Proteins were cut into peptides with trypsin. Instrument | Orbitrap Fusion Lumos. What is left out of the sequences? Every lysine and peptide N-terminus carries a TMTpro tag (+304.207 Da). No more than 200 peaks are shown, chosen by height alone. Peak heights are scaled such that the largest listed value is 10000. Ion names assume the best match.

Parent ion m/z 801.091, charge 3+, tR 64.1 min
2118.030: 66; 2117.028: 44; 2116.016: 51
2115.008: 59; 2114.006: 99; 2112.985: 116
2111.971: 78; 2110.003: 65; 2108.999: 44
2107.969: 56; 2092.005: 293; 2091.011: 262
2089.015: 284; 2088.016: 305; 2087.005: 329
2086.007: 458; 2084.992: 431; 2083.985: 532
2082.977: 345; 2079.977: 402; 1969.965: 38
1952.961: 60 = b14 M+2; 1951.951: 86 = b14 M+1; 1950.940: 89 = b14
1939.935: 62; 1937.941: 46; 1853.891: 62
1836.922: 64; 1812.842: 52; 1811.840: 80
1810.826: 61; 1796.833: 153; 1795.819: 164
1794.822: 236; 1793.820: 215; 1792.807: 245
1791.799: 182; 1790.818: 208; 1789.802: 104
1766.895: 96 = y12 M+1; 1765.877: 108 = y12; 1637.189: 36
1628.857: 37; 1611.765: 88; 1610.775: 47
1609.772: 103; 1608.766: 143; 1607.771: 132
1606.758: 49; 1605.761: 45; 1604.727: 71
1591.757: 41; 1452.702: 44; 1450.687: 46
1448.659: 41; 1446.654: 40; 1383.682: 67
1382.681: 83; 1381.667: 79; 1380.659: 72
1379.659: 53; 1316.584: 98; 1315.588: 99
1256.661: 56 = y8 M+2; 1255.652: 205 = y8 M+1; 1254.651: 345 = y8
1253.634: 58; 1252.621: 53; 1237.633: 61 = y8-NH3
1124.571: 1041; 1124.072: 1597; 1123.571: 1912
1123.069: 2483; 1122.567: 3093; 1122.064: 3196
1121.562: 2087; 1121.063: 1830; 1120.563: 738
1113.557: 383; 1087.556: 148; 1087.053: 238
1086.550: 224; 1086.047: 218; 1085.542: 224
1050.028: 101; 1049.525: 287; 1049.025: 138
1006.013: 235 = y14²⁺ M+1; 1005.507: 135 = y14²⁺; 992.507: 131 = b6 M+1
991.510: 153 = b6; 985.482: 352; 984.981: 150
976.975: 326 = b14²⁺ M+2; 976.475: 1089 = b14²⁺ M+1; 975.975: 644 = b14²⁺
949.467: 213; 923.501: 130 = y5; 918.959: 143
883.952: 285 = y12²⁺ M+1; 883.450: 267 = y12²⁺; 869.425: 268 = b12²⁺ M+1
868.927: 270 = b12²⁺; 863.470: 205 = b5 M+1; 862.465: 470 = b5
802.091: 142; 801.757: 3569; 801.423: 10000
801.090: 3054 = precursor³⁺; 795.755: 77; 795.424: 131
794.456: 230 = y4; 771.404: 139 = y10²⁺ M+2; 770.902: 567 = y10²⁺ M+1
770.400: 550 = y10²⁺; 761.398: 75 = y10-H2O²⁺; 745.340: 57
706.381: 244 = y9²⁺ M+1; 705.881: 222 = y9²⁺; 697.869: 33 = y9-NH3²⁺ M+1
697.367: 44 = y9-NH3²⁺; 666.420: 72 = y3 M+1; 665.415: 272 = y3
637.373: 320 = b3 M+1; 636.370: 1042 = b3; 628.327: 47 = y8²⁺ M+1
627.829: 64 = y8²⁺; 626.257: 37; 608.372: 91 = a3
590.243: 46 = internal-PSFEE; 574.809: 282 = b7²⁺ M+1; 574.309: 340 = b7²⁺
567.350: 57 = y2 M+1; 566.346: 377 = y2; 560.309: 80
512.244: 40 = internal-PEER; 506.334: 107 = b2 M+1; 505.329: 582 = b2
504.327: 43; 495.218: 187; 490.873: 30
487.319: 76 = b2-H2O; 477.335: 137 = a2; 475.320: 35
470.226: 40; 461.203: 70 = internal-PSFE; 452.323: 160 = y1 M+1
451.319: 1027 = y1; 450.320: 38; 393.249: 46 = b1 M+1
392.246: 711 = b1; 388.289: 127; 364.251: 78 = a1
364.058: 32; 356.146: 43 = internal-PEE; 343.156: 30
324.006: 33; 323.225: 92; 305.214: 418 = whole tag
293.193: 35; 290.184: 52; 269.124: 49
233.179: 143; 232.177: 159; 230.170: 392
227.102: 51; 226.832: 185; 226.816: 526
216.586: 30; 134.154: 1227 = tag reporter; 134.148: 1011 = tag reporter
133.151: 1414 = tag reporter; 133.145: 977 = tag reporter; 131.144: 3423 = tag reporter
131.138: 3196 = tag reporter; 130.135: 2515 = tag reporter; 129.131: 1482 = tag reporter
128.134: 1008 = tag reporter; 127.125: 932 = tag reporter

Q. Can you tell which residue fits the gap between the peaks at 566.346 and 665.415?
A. It works out to 99.069, which fits valine (V) (residue mass 99.068).

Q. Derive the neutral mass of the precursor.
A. 2400.251 Da, the result of (m/z minus 1.00728) times 3.

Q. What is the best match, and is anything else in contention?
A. SIMPEERPSFEEVDK
How sure: 0.99

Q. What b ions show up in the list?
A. b1, b2, b3, b5, b6, b7, b12 and b14.

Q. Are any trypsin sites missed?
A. None were missed.